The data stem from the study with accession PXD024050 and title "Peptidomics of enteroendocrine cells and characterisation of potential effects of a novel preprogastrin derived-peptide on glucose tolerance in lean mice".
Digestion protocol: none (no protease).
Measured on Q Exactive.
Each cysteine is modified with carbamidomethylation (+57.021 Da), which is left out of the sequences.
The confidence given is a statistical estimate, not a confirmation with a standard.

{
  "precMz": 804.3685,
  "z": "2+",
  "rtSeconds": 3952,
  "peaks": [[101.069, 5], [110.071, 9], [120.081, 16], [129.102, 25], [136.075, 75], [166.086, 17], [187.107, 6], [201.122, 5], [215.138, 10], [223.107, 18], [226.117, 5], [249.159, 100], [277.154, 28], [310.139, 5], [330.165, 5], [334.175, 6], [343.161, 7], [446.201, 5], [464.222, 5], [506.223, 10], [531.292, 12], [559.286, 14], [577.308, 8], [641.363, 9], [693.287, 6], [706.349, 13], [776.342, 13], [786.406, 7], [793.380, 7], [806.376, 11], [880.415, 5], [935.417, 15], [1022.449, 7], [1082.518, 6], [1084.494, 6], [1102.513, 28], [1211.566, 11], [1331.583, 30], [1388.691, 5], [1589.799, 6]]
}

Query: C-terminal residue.
The residue is phenylalanine (F).

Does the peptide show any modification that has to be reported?
No reportable modification.

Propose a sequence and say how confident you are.
YLGGDPTQHLESSGF (prob. 0.99)

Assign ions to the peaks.
166.086 y(1) | 223.107 y(2) | 310.139 y(3) | 1102.513 y(10) | 1331.583 y(13) | 277.154 b(2) | 334.175 b(3) | 506.223 b(5) | 1082.518 b(10) | 1211.566 b(11) | 1084.494 y(10)-H2O | 249.159 a(2) | 330.165 LES internal | 343.161 LGGD internal | 464.222 PTQH internal | 577.308 PTQHL internal | 706.349 PTQHLE internal | 110.071 H immonium | 120.081 F immonium | 136.075 Y immonium

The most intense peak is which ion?
The ion a(2) accounts for m/z 249.159: the first 2 residues (YL), charge 1+, minus CO.

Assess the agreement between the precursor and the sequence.
Theory gives m/z 804.3705; the error is then -2.4 ppm.

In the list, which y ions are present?
y1, y2, y3, y10 and y13.

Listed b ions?
b2, b3, b5, b10 and b11.